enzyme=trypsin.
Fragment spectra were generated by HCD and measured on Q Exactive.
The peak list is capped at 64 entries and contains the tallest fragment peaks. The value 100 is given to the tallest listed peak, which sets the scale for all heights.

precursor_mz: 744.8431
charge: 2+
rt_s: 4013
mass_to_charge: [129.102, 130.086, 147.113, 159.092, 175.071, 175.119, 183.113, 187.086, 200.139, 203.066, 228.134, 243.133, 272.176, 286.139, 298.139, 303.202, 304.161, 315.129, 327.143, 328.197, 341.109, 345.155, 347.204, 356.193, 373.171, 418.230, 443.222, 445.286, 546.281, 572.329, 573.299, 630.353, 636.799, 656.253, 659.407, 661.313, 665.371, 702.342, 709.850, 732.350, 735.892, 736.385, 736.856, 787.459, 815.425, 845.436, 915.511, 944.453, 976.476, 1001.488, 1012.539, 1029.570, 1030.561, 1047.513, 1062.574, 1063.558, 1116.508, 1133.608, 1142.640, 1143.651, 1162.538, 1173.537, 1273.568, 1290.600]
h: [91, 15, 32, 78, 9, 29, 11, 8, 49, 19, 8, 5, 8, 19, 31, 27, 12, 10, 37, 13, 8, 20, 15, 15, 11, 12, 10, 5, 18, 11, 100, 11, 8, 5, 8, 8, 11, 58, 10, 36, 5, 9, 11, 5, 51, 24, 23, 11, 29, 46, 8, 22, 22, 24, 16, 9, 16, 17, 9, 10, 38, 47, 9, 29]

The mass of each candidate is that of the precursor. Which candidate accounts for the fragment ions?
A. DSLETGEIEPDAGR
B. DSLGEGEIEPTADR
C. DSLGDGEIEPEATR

Select C (DSLGDGEIEPEATR). b and y ions matched: 3 for A, 5 for B and 10 for C.

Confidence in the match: 0.99
Assignments: [(175.119, "y1"), (347.204, "y3"), (573.299, "y5"), (702.342, "y6"), (815.425, "y7"), (1001.488, "y9"), (1116.508, "y10"), (1173.537, "y11"), (203.066, "b2"), (373.171, "b4"), (298.139, "b3-H2O"), (656.253, "b7-H2O"), (175.071, "a2"), (286.139, "int(LGD)")]